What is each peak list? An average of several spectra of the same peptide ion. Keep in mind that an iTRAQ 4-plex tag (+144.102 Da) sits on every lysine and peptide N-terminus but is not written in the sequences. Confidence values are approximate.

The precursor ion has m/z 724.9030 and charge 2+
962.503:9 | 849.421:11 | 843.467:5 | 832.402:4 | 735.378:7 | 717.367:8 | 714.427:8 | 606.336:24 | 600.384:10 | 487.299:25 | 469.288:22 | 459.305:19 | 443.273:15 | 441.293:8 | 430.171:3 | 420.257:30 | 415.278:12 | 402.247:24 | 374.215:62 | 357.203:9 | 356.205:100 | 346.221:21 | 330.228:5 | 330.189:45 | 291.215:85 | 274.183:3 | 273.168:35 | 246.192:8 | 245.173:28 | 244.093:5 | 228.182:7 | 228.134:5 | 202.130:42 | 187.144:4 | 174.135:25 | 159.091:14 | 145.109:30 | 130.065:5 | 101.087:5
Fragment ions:
291.215: y1+
420.257: y2+
606.336: y3+
735.378: y4+
849.421: y5+
962.503: y6+
202.130: b1+
273.168: b2+
374.215: b3+
487.299: b4+
600.384: b5+
714.427: b6+
843.467: b7+
402.247: y2-H2O+
717.367: y4-H2O+
832.402: y5-NH3+
356.205: b3-H2O+
469.288: b4-H2O+
174.135: a1+
245.173: a2+
346.221: a3+
459.305: a4+
228.134: internal LN
244.093: internal NE
430.171: internal NEW
159.091: immonium W
145.109: whole tag
357.203: b3-H2O+ isotope
Candidates, best first:
1. GATILNEWEK	0.99
Monoisotopic mass: 1447.7915 Da
Explained intensity: 85%
Bond coverage: 9 of 9
Source protein: Ferredoxin-dependent glutamate synthase 1, chloroplastic/mitochondrial (GLU1, Q9ZNZ7)
Order not shown by the fragments: none

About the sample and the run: The sample analysed here came from Arabidopsis thaliana. Note that fragmentation was by HCD.